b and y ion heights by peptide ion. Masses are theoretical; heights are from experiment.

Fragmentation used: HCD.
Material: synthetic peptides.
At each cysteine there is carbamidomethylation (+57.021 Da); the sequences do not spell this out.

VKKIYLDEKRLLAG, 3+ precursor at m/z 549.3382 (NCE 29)
147.076=5 "y2";
228.171=12 "b2";
260.160=1 "y3";
316.710=1 "b5²⁺";
329.224=4 "y6²⁺";
356.266=2 "b3";
373.245=1 "y4";
373.252=1 "b6²⁺";
393.745=29 "y7²⁺";
430.766=2 "b7²⁺";
451.259=3 "y8²⁺";
469.350=3 "b4";
507.801=4 "y9²⁺";
529.346=3 "y5";
559.334=1 "b9²⁺";
589.332=16 "y10²⁺";
632.413=1 "b5";
637.385=4 "b10²⁺";
645.874=26 "y11²⁺";
657.441=4 "y6";
693.927=1 "b11²⁺";
709.922=100 "y12²⁺";
745.497=1 "b6";
750.469=3 "b12²⁺";
773.969=17 "y13²⁺";
785.988=1 "b13²⁺";
786.483=4 "y7";
860.524=7 "b7";
901.510=6 "y8";
989.567=1 "b8";
1014.594=4 "y9";
1177.658=5 "y10";
1290.742=2 "y11"

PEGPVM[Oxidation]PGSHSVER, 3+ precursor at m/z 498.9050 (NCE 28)
175.119=5 "y1";
227.103=40 "b2";
284.124=10 "b3";
304.162=2 "y2";
357.680=2 "y6²⁺";
381.177=2 "b4";
403.230=3 "y3";
434.717=29 "y8²⁺";
480.245=17 "b5";
490.262=14 "y4";
503.227=2 "b10²⁺";
508.235=14 "y9²⁺";
546.743=1 "b11²⁺";
606.296=20 "y11²⁺";
627.321=12 "y5";
634.806=100 "y12²⁺";
660.798=2 "b13²⁺";
699.328=29 "y13²⁺";
714.353=5 "y6";
771.374=5 "y7";
781.355=1 "b8";
868.427=51 "y8";
1015.463=4 "y9"

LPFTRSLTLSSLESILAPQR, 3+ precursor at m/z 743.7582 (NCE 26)
175.119=3 "y1";
200.619=1 "y3²⁺";
211.144=4 "b2";
292.679=1 "y5²⁺";
303.178=1 "y2";
349.221=1 "y6²⁺";
358.213=1 "b3";
392.737=1 "y7²⁺";
400.230=59 "y3";
458.766=3 "b8²⁺";
459.260=2 "b4";
471.267=79 "y4";
513.801=1 "y9²⁺";
515.308=3 "b9²⁺";
558.824=4 "b10²⁺";
584.352=100 "y5";
602.340=11 "b11²⁺";
658.882=8 "b12²⁺";
697.436=20 "y6";
702.393=4 "b6";
723.404=34 "b13²⁺";
766.920=27 "b14²⁺";
784.468=43 "y7";
815.477=14 "b7";
823.462=14 "b15²⁺";
880.004=11 "b16²⁺";
913.510=31 "y8";
915.522=10 "b17²⁺";
916.525=9 "b8";
936.531=5 "y17²⁺";
1010.065=3 "y18²⁺";
1026.594=6 "y9";
1029.609=8 "b9";
1058.592=2 "y19²⁺";
1113.626=4 "y10";
1116.641=5 "b10";
1200.658=3 "y11";
1203.673=5 "b11";
1316.757=4 "b12";
1532.832=2 "b14"

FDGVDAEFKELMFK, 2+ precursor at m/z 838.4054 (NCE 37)
147.113=40 "y1";
263.103=87 "b2";
294.181=51 "y2";
320.124=100 "b3";
419.193=3 "b4";
425.222=20 "y3";
538.306=21 "y4";
571.799=4 "y9²⁺";
629.313=9 "y10²⁺";
667.348=24 "y5";
678.847=2 "y11²⁺";
734.299=5 "b7";
795.443=17 "y6";
942.512=22 "y7";
1071.554=11 "y8";
1138.505=7 "b10";
1142.591=12 "y9";
1251.589=2 "b11";
1257.618=21 "y10";
1413.708=3 "y12"

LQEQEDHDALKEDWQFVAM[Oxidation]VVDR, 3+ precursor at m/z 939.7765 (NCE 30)
175.119=45 "y1";
242.150=100 "b2";
290.146=16 "y2";
371.193=27 "b3";
389.214=20 "y3";
488.283=15 "y4";
499.251=15 "b4";
635.318=15 "y5";
654.315=8 "b11²⁺";
706.355=64 "y6";
718.836=12 "b12²⁺";
776.350=29 "b13²⁺";
805.424=59 "y7";
819.901=12 "y13²⁺";
869.389=14 "b14²⁺";
911.961=17 "y15²⁺";
933.419=23 "b15²⁺";
952.492=79 "y8";
995.406=21 "b8";
1006.953=15 "b16²⁺";
1038.004=13 "y17²⁺";
1066.444=27 "b9";
1080.551=37 "y9";
1179.528=43 "b10";
1266.630=17 "y10";
1551.692=14 "b13"

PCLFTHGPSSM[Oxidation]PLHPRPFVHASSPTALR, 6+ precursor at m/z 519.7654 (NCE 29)
175.119=28 "y1";
258.091=25 "b2";
279.174=100 "y5²⁺";
288.203=22 "y2";
322.690=12 "y6²⁺";
359.240=82 "y3";
371.175=8 "b3";
378.679=24 "b6²⁺";
407.189=31 "b7²⁺";
460.288=87 "y4";
499.232=5 "b9²⁺";
518.243=12 "b4";
526.911=5 "b14³⁺";
542.748=9 "b10²⁺";
557.341=83 "y5";
616.265=16 "b11²⁺";
619.291=19 "b5";
628.352=16 "y17³⁺";
641.849=6 "y12²⁺";
644.373=17 "y6";
706.374=8 "y19³⁺";
725.692=26 "b19³⁺";
731.405=13 "y7"

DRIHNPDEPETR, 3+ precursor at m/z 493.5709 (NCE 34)
175.119=8 "y1";
203.108=1 "y3²⁺";
251.635=17 "y4²⁺";
261.643=32 "b4²⁺";
272.135=10 "b2";
276.167=37 "y2";
318.664=100 "b5²⁺";
367.191=11 "b6²⁺";
385.219=7 "b3";
405.209=7 "y3";
422.196=48 "y7²⁺";
424.704=43 "b7²⁺";
479.217=3 "y8²⁺";
489.225=17 "b8²⁺";
502.262=71 "y4";
522.278=56 "b4";
537.752=1 "b9²⁺";
547.747=1 "y9²⁺";
602.273=2 "b10²⁺";
631.305=35 "y5";
636.321=37 "b5";
733.374=1 "b6";
746.332=16 "y6";
843.384=29 "y7";
848.401=3 "b7";
957.427=1 "y8";
977.444=3 "b8"